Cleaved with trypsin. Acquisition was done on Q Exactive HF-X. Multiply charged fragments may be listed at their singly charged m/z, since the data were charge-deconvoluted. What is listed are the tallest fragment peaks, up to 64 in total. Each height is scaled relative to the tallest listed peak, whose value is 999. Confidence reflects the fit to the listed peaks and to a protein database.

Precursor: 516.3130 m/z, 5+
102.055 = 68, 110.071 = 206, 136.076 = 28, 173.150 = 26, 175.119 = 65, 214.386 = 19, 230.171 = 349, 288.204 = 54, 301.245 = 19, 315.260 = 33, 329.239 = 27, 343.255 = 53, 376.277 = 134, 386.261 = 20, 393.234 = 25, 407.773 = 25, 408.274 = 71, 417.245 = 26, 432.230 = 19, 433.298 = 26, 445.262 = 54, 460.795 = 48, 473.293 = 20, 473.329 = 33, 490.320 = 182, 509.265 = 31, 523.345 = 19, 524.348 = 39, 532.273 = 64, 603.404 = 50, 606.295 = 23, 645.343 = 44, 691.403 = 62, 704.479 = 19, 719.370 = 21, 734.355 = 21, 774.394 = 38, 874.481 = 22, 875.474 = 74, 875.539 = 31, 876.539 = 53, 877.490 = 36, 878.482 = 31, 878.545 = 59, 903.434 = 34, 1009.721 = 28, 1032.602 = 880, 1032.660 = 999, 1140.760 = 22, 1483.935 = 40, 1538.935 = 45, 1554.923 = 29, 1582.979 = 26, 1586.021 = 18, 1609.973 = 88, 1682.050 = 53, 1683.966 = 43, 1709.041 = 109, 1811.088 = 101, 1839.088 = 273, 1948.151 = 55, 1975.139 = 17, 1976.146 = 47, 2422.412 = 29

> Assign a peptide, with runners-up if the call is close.
[TMT6plex]-YMGK[TMT6plex]GVSK[TMT6plex]AVEHINK[TMT6plex] (very strong)

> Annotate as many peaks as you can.
imm E (102.055), imm H (110.071), imm Y (136.076), cleaved tag (230.171), y1 (376.277), b1 (393.234), y2-NH3 (473.293), y2 (490.320), y3 (603.404), b8 (1538.935), y10 (1582.979), b9 (1609.973), b10 (1709.041), b12 (1975.139)

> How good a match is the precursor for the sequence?
Since the calculated m/z is 516.3130, the error works out to +0.1 ppm.